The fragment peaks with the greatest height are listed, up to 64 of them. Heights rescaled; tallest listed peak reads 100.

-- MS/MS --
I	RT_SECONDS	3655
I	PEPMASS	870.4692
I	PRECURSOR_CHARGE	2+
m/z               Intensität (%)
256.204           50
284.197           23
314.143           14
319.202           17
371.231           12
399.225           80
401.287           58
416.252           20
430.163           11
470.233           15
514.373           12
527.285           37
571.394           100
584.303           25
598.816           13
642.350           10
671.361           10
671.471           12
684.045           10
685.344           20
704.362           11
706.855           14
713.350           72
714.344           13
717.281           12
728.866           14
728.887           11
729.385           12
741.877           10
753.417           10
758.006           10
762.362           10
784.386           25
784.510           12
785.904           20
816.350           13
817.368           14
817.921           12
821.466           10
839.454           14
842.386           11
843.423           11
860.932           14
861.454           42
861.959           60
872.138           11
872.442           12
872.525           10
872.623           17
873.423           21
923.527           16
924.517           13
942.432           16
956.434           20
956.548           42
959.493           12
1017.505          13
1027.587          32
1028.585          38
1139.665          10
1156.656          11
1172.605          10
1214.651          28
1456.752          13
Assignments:
256.204  a2
284.197  b2
371.231  a3
399.225  b3
401.287  y3
514.373  y4
527.285  b4
571.394  y5
584.303  b5
598.816  y12-NH3^2
671.361  y13^2
713.350  b6
728.866  y14^2
784.386  b7
784.510  y7
861.454  p-H2O^2
861.959  p-NH3^2
956.434  b9
956.548  y9
1027.587  y10
1028.585  y10 M+1
1456.752  y14
Putative peptide: [Carbamidomethyl]-LLDQGEAGDNVGLLLR
Confidence: 0.75
Lower-ranked matches: another sequence or form (prob. 0.25)
Neutral mass: 1738.924 Da

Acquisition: Proteolytic enzyme: trypsin. Instrument | timsTOF Pro.